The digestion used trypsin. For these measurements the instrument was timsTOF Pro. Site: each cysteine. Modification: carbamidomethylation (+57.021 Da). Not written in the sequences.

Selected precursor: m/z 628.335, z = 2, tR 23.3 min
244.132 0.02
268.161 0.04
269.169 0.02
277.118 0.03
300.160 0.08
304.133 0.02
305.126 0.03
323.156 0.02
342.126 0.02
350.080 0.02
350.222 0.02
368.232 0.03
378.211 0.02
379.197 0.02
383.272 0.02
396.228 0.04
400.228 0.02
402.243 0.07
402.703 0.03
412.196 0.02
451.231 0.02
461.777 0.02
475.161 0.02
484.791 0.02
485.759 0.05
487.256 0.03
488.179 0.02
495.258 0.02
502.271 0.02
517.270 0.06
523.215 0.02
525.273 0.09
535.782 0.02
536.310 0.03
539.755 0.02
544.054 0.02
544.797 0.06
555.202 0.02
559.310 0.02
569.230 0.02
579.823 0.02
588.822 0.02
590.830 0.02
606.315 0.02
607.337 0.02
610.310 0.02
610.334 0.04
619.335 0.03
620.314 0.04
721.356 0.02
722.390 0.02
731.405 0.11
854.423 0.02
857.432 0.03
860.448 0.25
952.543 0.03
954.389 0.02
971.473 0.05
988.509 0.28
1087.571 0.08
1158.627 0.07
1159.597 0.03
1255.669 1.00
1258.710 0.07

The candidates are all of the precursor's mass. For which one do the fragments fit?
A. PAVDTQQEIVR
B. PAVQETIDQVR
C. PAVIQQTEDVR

It's B: PAVQETIDQVR. Matches (b and y ions) = 4 for A, 11 for B and 4 for C.

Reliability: 99%
Fragment matches:
268.161	b3
368.232	a4
378.211	b4-H2O
379.197	b4-NH3
396.228	b4
402.243	y3
485.759	y8-H2O²⁺
517.270	y4
525.273	b5
535.782	y9-NH3²⁺
619.335	parent-H2O²⁺
731.405	y6
854.423	b8
860.448	y7
971.473	y8-NH3
988.509	y8
1087.571	y9
1158.627	y10
1255.669	parent